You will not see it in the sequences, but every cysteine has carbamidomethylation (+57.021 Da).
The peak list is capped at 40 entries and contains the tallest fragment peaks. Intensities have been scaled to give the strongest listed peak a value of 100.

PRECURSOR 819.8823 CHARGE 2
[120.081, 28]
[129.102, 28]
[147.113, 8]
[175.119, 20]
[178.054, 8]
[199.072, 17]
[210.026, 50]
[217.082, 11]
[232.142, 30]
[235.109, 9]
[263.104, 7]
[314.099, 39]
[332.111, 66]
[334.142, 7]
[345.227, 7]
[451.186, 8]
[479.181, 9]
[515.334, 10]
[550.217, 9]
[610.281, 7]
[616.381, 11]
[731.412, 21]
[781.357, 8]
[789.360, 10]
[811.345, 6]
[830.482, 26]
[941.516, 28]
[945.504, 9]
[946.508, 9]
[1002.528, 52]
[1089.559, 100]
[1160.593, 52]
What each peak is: 1089.559 -> y11; 332.111 -> b3; 1160.593 -> y12; 1002.528 -> y10; 314.099 -> b3-H2O; 232.142 -> y2; 120.081 -> immonium F; 830.482 -> y8; 731.412 -> y7; 175.119 -> y1; 199.072 -> b2-H2O; 217.082 -> b2; 616.381 -> y6; 515.334 -> y5; 235.109 -> internal DF-CO; 550.217 -> b5; 479.181 -> b4; 946.508 -> y9 13C; 945.504 -> y9; 451.186 -> a4; 263.104 -> internal DF; 345.227 -> y3; 334.142 -> internal DFA
Putative peptide: DTDFASGDVDTGLIGR 0.99
Precursor mass error: -2.0 ppm
Bonds covered: 13 of 15

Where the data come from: Peptides were generated by digestion with trypsin. Data were collected on Q Exactive.